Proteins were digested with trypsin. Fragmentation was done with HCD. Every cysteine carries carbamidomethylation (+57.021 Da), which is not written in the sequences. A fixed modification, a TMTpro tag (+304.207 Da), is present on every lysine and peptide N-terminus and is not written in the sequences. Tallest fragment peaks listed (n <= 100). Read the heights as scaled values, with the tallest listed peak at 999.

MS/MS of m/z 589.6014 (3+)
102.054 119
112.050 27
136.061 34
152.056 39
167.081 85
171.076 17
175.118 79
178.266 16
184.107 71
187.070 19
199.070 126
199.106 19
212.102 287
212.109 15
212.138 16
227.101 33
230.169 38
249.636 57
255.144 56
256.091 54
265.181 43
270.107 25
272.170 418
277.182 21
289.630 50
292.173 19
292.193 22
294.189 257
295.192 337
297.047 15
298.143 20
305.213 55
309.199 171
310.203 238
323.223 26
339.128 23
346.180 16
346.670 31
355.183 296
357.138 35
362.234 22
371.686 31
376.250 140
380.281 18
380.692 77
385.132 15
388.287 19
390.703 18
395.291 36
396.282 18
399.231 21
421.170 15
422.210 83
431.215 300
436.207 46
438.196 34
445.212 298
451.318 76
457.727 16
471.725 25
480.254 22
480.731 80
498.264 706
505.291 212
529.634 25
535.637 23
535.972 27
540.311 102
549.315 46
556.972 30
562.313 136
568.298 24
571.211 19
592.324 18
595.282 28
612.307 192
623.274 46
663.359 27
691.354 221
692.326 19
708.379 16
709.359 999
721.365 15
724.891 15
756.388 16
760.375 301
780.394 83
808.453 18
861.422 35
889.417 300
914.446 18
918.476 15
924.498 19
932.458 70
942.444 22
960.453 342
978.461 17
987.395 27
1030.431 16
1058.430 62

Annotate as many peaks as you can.
175.118 is y1; 272.170 is y2; 498.264 is y4; 249.636 is y4^2; 612.307 is y5; 709.359 is y6; 355.183 is y6^2; 780.394 is y7; 390.703 is y7^2; 376.250 is b1; 505.291 is b2; 562.313 is b3; 691.354 is b4; 987.395 is b6; 1058.430 is b7; 255.144 is y2-17; 480.254 is y4-18; 595.282 is y5-17; 298.143 is y5-17^2; 692.326 is y6-17; 346.180 is y6-18^2; 346.670 is y6-17^2; 978.461 is y9-98; 760.375 is b5-98; 889.417 is b6-98; 960.453 is b7-98; 663.359 is a4; 1030.431 is a7; 184.107 is internal PN-28; 187.070 is internal EG; 199.106 is internal PE-28; 212.102 is internal PN; 227.101 is internal PE; 297.047 is internal ES[Phospho]; 438.196 is internal PNPE; 102.054 is imm. E; 305.213 is cleaved tag

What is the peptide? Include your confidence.
  AEGES[Phospho]EAPNPEPR (very high)

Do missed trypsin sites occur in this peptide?
No.